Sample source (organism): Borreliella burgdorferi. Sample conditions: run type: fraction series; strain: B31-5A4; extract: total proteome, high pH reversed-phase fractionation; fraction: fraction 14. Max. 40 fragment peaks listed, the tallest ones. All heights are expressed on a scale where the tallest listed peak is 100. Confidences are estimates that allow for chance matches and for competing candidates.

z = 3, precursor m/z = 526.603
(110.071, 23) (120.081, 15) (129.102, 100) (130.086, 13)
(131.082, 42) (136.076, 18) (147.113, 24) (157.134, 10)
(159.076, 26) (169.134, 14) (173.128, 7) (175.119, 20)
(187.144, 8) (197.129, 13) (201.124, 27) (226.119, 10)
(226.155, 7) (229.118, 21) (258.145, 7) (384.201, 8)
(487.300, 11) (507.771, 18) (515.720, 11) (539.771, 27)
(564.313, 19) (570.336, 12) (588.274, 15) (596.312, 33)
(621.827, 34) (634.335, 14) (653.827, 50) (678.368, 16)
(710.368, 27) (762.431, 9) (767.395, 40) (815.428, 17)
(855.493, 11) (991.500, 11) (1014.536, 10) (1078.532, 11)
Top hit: SAIDLSNDKM(ox)ALQR (99%)
Elemental formula: C64H112N20O24S
Theoretical neutral mass: 1576.7879 Da
Explained intensity: 48%
Backbone bonds with an ion: 9 of 13
Neutral mass: 1576.787 Da
Order not fixed by the main ion series: S1-A2, N7-D8, A11-Q13
Marked peaks: 653.827 = y11++ | 131.082 = a2 | 621.827 = y11-CH4SO++ | 596.312 = y10++ | 710.368 = y12++ | 539.771 = y9++ | 159.076 = b2 | 175.119 = y1 | 564.313 = y10-CH4SO++ | 507.771 = y9-CH4SO++ | 678.368 = y12-CH4SO++ | 634.335 = y5 | 570.336 = y5-CH4SO | 487.300 = y4 | 1078.532 = y9 | 991.500 = y8 | 1014.536 = y9-CH4SO | 762.431 = y6